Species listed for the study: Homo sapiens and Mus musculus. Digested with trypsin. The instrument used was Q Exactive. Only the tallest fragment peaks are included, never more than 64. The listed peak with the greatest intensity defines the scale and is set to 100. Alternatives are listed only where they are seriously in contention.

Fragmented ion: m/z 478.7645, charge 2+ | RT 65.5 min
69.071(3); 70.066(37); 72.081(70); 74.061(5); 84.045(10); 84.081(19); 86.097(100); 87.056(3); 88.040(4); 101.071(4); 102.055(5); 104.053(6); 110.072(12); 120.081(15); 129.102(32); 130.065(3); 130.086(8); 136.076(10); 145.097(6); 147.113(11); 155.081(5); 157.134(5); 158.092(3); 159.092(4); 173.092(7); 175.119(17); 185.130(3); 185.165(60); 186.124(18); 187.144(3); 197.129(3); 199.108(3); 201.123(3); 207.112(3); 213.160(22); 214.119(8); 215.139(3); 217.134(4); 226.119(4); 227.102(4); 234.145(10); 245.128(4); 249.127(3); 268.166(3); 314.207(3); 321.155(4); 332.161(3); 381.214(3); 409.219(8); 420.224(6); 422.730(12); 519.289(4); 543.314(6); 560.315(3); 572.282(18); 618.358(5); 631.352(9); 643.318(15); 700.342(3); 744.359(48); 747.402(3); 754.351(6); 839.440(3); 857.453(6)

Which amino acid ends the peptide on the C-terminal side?
Arginine, R.

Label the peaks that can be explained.
175.12 is y(1) +R, 409.22 is y(3) +AY, 572.28 is y(4) +Y, 643.32 is y(5) +A, 857.45 is y(7) +LT, 213.16 is b(2) +VL, 314.21 is b(3) +T, 158.09 is y(1)-NH3, 321.16 is y(2)-NH3, 839.44 is y(7)-H2O, 420.22 is y(7)-H2O^2, 185.17 is a(2), 145.10 is int TA-CO, 155.08 is int TA-H2O, 173.09 is int TA, 187.14 is int LT-CO, 197.13 is int LT-H2O, 215.14 is int LT, 72.08 is immonium V, 74.06 is immonium T, 86.10 is immonium L/I, 136.08 is immonium Y

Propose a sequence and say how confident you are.
VLTAYAYR (prob. 0.99)

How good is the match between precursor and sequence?
The theoretical m/z is 478.7636, which gives an error of +1.8 ppm.